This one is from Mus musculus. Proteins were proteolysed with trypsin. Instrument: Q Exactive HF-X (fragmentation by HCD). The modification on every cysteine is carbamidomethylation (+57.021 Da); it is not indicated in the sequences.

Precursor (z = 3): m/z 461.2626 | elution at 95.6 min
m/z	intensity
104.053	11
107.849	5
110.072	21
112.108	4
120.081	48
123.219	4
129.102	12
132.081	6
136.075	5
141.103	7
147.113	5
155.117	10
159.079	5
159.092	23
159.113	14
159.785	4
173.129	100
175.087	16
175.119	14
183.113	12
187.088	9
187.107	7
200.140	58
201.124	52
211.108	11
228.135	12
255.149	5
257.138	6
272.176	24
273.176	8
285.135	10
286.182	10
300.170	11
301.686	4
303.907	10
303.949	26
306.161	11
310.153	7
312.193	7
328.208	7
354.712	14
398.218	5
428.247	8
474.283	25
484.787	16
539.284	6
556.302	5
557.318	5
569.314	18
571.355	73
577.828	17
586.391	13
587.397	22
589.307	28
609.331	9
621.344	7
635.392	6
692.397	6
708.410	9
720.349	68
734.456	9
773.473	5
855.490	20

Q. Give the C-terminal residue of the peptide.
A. R = arginine.

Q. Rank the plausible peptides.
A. NLWLFHPIVSR
P(correct): 0.99

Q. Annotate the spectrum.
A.
m/z 175.119: y1+
m/z 571.355: y5+
m/z 286.182: y5++
m/z 708.410: y6+
m/z 354.712: y6++
m/z 855.490: y7+
m/z 428.247: y7++
m/z 484.787: y8++
m/z 577.828: y9++
m/z 228.135: b2+
m/z 569.314: y9-NH3++
m/z 211.108: b2-NH3+
m/z 200.140: a2+
m/z 398.218: internal LFH
m/z 110.072: Imm-H
m/z 120.081: Imm-F
m/z 159.092: Imm-W

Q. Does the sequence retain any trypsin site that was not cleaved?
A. Missed sites: 0.